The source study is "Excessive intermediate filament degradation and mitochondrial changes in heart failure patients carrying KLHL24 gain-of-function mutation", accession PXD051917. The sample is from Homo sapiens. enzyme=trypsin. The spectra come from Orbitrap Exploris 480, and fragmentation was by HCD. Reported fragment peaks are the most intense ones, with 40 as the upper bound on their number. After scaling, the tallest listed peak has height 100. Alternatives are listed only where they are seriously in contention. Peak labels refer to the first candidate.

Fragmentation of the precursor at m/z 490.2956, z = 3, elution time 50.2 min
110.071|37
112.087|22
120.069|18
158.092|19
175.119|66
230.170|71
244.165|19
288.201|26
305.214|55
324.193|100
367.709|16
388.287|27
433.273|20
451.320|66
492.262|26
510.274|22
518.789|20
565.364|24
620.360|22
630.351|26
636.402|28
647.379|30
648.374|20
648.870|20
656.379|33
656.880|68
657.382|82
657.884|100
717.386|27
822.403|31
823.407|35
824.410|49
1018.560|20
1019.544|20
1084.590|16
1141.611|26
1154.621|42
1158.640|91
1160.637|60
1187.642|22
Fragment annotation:
b3(2+): 324.19
y1: 451.32
tag ion: 305.21
b3: 647.38
y3: 636.40
b4-17: 717.39
b3-17: 630.35
y2: 565.36
imm. R-17: 112.09
b7: 1018.56
b4(2+): 367.71
Leading candidate: (tmtpro)-RADSVANK(tmtpro) (very strong)
PTMs: a TMTpro tag on the N-terminus and a TMTpro tag on K8
Matched intensity: 27%
Order not fixed by the main ion series: R1-D3